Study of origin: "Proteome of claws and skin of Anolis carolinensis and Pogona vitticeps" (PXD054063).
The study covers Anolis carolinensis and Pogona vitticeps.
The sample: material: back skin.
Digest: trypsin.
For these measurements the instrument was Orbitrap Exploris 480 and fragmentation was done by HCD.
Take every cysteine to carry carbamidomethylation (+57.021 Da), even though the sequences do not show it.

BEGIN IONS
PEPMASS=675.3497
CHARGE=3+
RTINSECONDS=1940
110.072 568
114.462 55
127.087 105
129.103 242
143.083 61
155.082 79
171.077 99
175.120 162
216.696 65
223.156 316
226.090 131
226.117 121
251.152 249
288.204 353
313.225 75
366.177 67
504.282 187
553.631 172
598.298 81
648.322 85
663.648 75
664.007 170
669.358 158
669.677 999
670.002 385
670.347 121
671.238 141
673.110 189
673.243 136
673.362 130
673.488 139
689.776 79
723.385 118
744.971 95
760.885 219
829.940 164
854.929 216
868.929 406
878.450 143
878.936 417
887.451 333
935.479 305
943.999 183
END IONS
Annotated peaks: y1 = 175.120; y2 = 288.204; y4 = 504.282; y12(2+) = 723.385; y14(2+) = 829.940; y14(3+) = 553.631; y15(2+) = 887.451; y16(2+) = 943.999; b2 = 251.152; b3 = 366.177; b13(2+) = 760.885; b15(2+) = 868.929; y15-H2O(2+) = 878.450; y15-NH3(2+) = 878.936; y16-NH3(2+) = 935.479; a2 = 223.156; p-H2O(3+) = 669.358; p-NH3(3+) = 669.677; imm(H) = 110.072
Putative peptide: HLDNVTNERGRLDSELR (prob. 90%)
PTMs: none
Chemical formula: C82H138N30O30
Mass error: +3.8 ppm
Explained intensity: 64%
Protein: Keratin, type II cytoskeletal 6A-like (LOC110090296, A0A6J0VBD4)
Location: 239-255
Order not fixed by the main ion series: N4-V5, T6-D13, S14-E15